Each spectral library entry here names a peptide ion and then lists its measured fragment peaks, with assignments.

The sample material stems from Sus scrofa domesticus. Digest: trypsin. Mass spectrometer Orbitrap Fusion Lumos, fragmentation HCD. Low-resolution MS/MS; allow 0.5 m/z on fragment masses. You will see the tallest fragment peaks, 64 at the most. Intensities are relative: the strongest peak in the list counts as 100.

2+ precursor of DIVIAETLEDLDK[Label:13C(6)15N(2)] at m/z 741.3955
157.2 (11),
183.2 (15),
185.2 (100),
186.2 (17),
201.2 (47) = a2,
213.2 (79),
214.2 (21),
229.1 (71) = b2,
254.3 (21),
256.1 (10),
281.1 (17),
284.1 (13),
325.2 (15),
326.3 (26),
328.2 (54) = b3,
329.2 (12),
353.2 (30),
371.2 (35),
397.2 (10),
413.2 (13) = a4,
414.1 (15),
414.9 (12),
439.1 (10),
441.1 (17) = b4,
442.2 (27),
443.3 (11),
458.3 (31),
466.0 (11),
498.3 (13) = y4,
511.1 (12),
537.4 (10),
571.3 (10),
596.4 (12),
627.1 (18) = y5,
685.2 (12),
691.4 (14),
723.6 (17),
724.3 (12) = b7-H2O,
822.3 (43),
823.2 (19),
841.5 (22) = y7,
860.5 (10),
861.6 (12),
869.7 (95),
871.4 (16),
921.3 (14),
948.8 (22),
970.4 (35) = y8,
971.3 (17) = y8 13C,
1006.2 (14),
1023.4 (13) = y9-H2O,
1041.4 (72) = y9,
1042.4 (34) = y9 13C,
1068.4 (17),
1154.4 (38) = y10,
1155.5 (20) = y10 13C,
1156.3 (15),
1253.6 (23) = y11,
1254.7 (14) = y11 13C,
1296.5 (61),
1297.5 (48),
1298.5 (23),
1367.5 (13),
1368.6 (11)
Conf.: 99%